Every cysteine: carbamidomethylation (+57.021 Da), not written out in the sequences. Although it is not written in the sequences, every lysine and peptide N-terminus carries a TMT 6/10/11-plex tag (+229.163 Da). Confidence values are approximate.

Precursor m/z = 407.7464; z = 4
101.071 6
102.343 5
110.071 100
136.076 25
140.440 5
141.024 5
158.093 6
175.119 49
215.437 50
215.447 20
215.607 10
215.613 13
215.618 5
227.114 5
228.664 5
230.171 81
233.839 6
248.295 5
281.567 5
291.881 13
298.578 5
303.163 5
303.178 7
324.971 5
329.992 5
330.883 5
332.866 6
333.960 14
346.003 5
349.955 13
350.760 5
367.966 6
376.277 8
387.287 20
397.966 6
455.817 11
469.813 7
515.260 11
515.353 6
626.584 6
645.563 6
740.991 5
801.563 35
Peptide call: LKTHSAQTGAR
Confidence: 98%
Runners-up: -
Modifications: only the fixed ones
Monoisotopic mass: 1626.9571 Da
Error: -0.4 ppm
Share of listed intensity explained: 50%
Backbone bonds with an ion: 5 of 10
Source protein: ATP-dependent RNA helicase DDX54 (DDX54, Q8TDD1)
Observed mass: 1626.956 Da
Residues the ladder does not order: L1-K2, S5-T8, G9-A10
Fragment matches:
175.12 → y1
303.18 → y3
350.76 → b2^2
801.56 → b3
469.81 → b4^2
158.09 → y1-17
515.26 → y5-17
101.07 → Q immonium
110.07 → H immonium
230.17 → tag ion

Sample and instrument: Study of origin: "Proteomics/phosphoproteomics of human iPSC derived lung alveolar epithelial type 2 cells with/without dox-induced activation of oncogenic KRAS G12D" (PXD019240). The sample was sourced from Homo sapiens. Experimental condition: strain: iPSC line with NKX2-1 GFP and SFTPC tdTomato reporters; material: iPSC-derived alveolar epithelial type 2 cells; genotype: doxycycline-inducible KRAS G12D in AAVS1; extract: whole proteome; tmt mix: doxycycline vs vehicle. Digestion protease: trypsin. The instrument was Q Exactive HF-X. Peaks come from MaxQuant's processed lists, in which most multiply charged fragments are given as 1+.